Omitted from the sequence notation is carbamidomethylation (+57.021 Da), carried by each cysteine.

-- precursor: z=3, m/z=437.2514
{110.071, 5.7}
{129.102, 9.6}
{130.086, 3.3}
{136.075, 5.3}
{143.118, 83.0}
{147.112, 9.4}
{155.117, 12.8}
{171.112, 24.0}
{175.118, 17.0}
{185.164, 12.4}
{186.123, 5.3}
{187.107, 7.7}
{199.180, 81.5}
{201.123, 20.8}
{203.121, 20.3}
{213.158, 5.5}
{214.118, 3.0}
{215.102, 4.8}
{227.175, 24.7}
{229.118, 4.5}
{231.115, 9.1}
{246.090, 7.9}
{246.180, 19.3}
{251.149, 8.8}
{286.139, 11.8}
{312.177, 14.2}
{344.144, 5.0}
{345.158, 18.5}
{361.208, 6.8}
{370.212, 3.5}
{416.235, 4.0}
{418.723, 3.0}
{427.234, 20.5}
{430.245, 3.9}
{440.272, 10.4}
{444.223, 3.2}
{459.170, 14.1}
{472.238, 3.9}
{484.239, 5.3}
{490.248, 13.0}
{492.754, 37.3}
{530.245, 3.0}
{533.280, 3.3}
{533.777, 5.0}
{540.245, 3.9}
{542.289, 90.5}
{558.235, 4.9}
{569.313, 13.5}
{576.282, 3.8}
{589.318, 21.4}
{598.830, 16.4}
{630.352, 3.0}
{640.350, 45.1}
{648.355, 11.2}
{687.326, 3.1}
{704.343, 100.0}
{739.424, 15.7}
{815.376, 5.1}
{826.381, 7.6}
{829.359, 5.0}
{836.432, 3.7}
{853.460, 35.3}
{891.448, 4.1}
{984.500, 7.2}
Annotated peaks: imm(H) = 110.071 | int. VA-CO = 143.118 | int. VA = 171.112 | y1 = 175.118 | int. IV-CO = 185.164 | int. NV-CO = 186.123 | a2 = 199.180 | int. VM-CO = 203.121 | int. IV = 213.158 | int. NV = 214.118 | b2 = 227.175 | int. VM = 231.115 | int. MN = 246.090 | y2 = 312.177 | int. VMN = 345.158 | y6-H2O++ = 361.208 | y6++ = 370.212 | y7-NH3++ = 418.723 | y7++ = 427.234 | y3 = 440.272 | int. VMNV = 444.223 | y8-NH3++ = 484.239 | y8++ = 492.754 | y9-H2O++ = 533.280 | y9-NH3++ = 533.777 | y9++ = 542.289 | y4 = 569.313 | y10++ = 598.830 | y5 = 640.350 | y6 = 739.424 | y7-NH3 = 836.432 | y7 = 853.460 | y8 = 984.500
Assignment: LIVMNVAEKHR, probability 0.99
Modifications: none
Chemical formula: C57H100N18O15S
Monoisotopic mass: 1308.7336 Da
Mass error: -1.0 ppm
Matched intensity: 66%
Source protein: Interleukin-1 receptor type 1 (IL1R1, P14778)
Protein positions: 181-191
Organism: Homo sapiens
Neutral mass: 1308.732 Da
Order not fixed by the main ion series: none

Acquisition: Material from Homo sapiens was analysed. The digest was prepared with trypsin. Fragmentation method: HCD.